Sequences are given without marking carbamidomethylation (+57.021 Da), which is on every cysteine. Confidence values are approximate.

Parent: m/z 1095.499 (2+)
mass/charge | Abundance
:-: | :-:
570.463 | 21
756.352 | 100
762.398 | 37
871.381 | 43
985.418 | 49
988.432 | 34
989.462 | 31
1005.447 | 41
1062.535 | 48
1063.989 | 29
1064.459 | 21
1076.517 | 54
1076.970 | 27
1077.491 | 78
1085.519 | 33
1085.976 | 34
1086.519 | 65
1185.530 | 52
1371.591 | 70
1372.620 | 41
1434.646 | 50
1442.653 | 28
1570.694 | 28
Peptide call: ITQNYQAGESLNDPFCYR[Methyl]
ID confidence: 35%
Also possible: none of these (65%)
Assignments: {"756.352": "y5", "871.381": "y6", "985.418": "y7", "1185.530": "y9", "1371.591": "y11", "1442.653": "y12", "1570.694": "y13", "988.432": "y16^2+", "1005.447": "b9", "1434.646": "b13"}

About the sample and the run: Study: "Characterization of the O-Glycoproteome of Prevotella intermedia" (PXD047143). Species of origin: Prevotella intermedia ATCC 25611 = DSM 20706. Proteins were digested with trypsin. Instrument of acquisition: Orbitrap Fusion Lumos.